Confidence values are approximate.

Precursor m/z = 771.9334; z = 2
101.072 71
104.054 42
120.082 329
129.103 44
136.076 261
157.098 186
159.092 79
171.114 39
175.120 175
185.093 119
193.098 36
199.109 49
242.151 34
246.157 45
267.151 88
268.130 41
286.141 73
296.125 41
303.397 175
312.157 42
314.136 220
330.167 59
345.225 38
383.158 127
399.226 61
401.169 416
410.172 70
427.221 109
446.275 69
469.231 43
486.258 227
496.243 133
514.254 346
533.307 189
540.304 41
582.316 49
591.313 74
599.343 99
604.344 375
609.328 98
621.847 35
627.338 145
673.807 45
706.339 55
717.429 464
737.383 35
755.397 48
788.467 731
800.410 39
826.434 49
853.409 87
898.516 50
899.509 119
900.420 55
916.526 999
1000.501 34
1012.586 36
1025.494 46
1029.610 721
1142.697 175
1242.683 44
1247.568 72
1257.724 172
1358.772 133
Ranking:
1. SPTDLLQALASTVAR (confidence 0.99)
Modified residues: none
Theoretical neutral mass: 1541.8413 Da
Precursor error: +7.1 ppm
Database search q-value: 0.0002
Protein: Small ribosomal subunit protein mS39 (Ptcd3, A1Z9A8)
Protein positions: 46-60
Organism: Drosophila melanogaster
Observed mass: 1541.852 Da
Order taken from the database: S1-P2
Fragment matches:
101.072 71 imm(Q)
104.054 42 none
120.082 329 none
129.103 44 none
136.076 261 none
157.098 186 a2
159.092 79 none
171.114 39 int. VA
175.120 175 y1
185.093 119 b2
193.098 36 none
199.109 49 int. PT
242.151 34 int. LQ
246.157 45 y2
267.151 88 none
268.130 41 b3-H2O
286.141 73 b3
296.125 41 int. PTD-H2O
303.397 175 none
312.157 42 int. TDL-H2O
314.136 220 int. PTD
330.167 59 int. TDL
345.225 38 y3
383.158 127 b4-H2O
399.226 61 none
401.169 416 b4
410.172 70 none
427.221 109 int. PTDL
446.275 69 y4
469.231 43 none
486.258 227 a5
496.243 133 b5-H2O
514.254 346 b5
533.307 189 y5
540.304 41 int. PTDLL
582.316 49 none
591.313 74 none
599.343 99 a6
604.344 375 y6
609.328 98 b6-H2O
621.847 35 none
627.338 145 b6
673.807 45 none
706.339 55 none
717.429 464 y7
737.383 35 b7-H2O
755.397 48 b7
788.467 731 y8
800.410 39 none
826.434 49 b8
853.409 87 none
898.516 50 y9-H2O
899.509 119 none
900.420 55 none
916.526 999 y9
1000.501 34 none
1012.586 36 y10-NH3
1025.494 46 none
1029.610 721 y10
1142.697 175 y11
1242.683 44 none
1247.568 72 none
1257.724 172 y12
1358.772 133 y13

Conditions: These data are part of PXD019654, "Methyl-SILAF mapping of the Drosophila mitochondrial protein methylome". Sample from Drosophila melanogaster. For digestion, trypsin was used. Dissociation method: HCD.